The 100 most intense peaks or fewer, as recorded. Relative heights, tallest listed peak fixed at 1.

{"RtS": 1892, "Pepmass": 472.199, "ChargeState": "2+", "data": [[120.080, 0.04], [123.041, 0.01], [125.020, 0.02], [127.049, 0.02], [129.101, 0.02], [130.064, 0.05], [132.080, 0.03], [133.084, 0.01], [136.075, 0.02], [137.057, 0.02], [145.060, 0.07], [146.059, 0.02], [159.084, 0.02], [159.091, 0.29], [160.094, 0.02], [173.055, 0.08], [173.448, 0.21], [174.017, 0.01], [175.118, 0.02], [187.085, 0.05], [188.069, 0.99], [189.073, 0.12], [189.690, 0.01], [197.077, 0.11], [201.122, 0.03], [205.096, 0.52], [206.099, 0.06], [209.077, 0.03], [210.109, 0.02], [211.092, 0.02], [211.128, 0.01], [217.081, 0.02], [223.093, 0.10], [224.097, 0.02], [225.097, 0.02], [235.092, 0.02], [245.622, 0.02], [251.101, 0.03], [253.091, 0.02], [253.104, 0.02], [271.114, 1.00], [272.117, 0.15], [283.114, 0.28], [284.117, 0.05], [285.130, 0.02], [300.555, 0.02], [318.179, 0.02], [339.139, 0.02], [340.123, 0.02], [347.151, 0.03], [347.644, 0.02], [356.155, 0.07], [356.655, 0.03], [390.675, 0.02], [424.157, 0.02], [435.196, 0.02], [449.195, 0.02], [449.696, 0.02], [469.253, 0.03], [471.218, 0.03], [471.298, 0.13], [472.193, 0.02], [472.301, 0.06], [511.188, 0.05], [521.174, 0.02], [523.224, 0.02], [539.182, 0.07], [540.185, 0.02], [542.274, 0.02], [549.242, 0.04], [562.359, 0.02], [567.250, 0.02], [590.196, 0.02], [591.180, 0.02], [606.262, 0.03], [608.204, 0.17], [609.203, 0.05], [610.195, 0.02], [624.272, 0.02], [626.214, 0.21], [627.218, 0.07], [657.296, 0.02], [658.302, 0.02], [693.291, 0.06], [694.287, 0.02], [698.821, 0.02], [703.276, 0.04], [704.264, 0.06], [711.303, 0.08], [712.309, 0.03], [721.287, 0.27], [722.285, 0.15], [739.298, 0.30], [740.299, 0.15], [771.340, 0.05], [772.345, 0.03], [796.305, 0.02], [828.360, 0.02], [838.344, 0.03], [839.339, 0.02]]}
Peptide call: DGNDHSLW
Certainty: very strong, 99%
PTMs: none
Calculated mass: 942.3832 Da
Source protein: Complement C2 (C2, P06681)
Order taken from the database: none
Ions assigned:
  145.060 a2
  159.091 Imm-W
  160.094 Imm-W M+1
  173.055 b2
  187.085 y1-18
  205.096 y1
  206.099 y1 M+1
  318.179 y2
  340.123 int DHS
  424.157 int GNDH
  511.188 a5
  521.174 b5-18
  539.182 b5
  540.185 b5 M+1
  542.274 y4
  608.204 b6-18
  609.203 b6-18 M+1
  626.214 b6
  627.218 b6 M+1
  657.296 y5
  711.303 a7
  712.309 a7 M+1
  721.287 b7-18
  722.285 b7-18 M+1
  739.298 b7
  740.299 b7 M+1
  771.340 y6
  772.345 y6 M+1
  828.360 y7

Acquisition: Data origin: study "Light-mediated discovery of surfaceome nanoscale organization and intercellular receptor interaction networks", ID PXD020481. Experimental condition: organism: Homo sapiens; material: purified holo-transferrin coupled to thiorhodamine singlet oxygen generator; biocytin-hydrazide: none; method: nanoLC reversed phase C18, Orbitrap Fusion Lumos, data-dependent acquisition. Cleavage enzyme: trypsin. Frag. method: HCD.